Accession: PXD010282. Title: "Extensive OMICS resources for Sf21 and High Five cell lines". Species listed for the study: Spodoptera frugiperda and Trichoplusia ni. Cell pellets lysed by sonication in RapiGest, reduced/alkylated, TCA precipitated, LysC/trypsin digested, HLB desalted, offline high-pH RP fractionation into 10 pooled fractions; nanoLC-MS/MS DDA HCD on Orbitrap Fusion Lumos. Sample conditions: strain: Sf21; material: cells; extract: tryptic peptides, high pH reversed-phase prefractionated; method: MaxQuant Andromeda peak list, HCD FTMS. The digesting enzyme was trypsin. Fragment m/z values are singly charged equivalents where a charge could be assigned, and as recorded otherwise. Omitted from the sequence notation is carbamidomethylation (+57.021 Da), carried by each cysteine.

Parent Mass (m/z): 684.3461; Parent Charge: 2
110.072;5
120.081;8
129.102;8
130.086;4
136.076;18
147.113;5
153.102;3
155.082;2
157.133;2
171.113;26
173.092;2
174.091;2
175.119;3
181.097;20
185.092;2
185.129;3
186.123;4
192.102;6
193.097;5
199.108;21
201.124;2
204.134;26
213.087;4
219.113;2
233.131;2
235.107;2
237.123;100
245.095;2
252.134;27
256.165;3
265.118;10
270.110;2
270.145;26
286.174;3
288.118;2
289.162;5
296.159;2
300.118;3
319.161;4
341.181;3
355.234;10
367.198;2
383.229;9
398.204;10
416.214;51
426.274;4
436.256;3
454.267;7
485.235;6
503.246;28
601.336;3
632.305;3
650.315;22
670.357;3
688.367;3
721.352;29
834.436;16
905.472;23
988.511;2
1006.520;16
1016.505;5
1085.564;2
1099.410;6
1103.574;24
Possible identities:
  TYPTALAFSPDGK | 0.99
Theoretical neutral mass: 1366.6769 Da
Explained intensity: 88%
Cleavages seen: 11 of 12
Observed mass: 1366.678 Da
Assigned peaks:
120.081 imm(F)
129.102 y(1)-H2O
130.086 y(1)-NH3
136.076 imm(Y)
147.113 y(1)
155.082 TA-H2O internal
157.133 AL-CO internal
171.113 PT-CO internal
173.092 TA internal
181.097 PT-H2O internal
185.092 SP internal
185.129 AL internal
186.123 y(2)-H2O
199.108 PT internal
204.134 y(2)
213.087 PD internal
219.113 AF internal
235.107 FS internal
237.123 a(2)
252.134 PTA-H2O internal
256.165 ALA internal
265.118 b(2)
270.110 PDG internal
270.145 PTA internal
286.174 TAL internal
300.118 SPD internal
319.161 y(3)
383.229 PTAL internal
398.204 y(4)-H2O
416.214 y(4)
454.267 PTALA internal
485.235 y(5)-H2O
503.246 y(5)
601.336 PTALAF internal
632.305 y(6)-H2O
650.315 y(6)
721.352 y(7)
834.436 y(8)
905.472 y(9)
988.511 y(10)-H2O
1006.520 y(10)
1085.564 y(11)-H2O
1103.574 y(11)